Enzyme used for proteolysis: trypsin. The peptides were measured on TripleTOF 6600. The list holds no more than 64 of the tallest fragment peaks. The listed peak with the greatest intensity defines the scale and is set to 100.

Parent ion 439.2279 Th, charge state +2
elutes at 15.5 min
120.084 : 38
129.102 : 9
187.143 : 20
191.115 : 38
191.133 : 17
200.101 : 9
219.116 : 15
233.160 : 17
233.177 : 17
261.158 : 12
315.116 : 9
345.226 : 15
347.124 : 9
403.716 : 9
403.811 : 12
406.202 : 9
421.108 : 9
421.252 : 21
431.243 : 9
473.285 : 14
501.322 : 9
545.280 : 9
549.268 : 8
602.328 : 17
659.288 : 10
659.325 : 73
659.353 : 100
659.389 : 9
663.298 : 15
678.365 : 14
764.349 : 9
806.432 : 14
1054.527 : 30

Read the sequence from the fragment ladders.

For precursor m/z 439.2279 and charge 2+: neutral mass 876.441 Da.

From the C-terminus, the y series, with water plus one proton (19.018) as its origin:
y 345.226: +326.208 = a gap that this step does not resolve
y 473.285: +128.059 = Q
y 602.328: +129.043 = E
y 659.353: +57.025 = G
y 806.432: +147.079 = F
What remains between the final y ion and the whole peptide (MH+)? 71.02 = A

So far the sequence reads AFGEQ[326.208], with masses in place of the unread parts.

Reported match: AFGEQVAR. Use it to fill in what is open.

326.208 Da is VAR, whose residues add up to 326.207.
Peptide mass: 876.445 Da (calculated).

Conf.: very strong, 99%
Annotated peaks: 120.08 immonium F | 191.12 a2 | 219.12 b2 | 345.23 y3 | 403.72 y7^2 | 473.29 y4 | 602.33 y5 | 659.35 y6 | 806.43 y7